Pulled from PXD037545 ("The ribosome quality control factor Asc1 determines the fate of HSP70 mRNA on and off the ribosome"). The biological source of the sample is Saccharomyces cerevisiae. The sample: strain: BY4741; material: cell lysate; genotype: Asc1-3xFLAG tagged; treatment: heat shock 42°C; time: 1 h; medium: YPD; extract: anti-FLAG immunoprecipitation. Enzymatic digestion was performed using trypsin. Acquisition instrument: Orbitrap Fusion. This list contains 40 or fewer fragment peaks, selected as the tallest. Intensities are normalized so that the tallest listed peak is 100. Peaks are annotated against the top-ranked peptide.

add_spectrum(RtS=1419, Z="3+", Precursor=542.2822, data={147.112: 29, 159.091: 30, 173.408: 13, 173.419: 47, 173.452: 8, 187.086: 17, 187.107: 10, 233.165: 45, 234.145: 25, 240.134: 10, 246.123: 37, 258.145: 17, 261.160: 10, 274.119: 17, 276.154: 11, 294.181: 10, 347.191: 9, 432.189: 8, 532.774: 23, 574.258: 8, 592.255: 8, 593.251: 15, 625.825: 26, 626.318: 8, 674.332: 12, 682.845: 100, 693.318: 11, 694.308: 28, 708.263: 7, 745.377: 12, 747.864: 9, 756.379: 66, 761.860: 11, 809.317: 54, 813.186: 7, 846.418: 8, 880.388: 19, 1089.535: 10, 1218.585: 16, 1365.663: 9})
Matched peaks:
147.11 y1
276.15 y2
347.19 y3
745.38 y7
532.77 y9^2
625.83 y10^2
682.85 y11^2
756.38 y12^2
261.16 b2
258.15 y2-H2O
674.33 y11-NH3^2
747.86 y12-NH3^2
1089.54 b8-NH3
233.17 a2
Best hit: LFNK(+58.01)YRPETAAEK - 0.75; or something else - 0.25
Observed mass: 1623.825 Da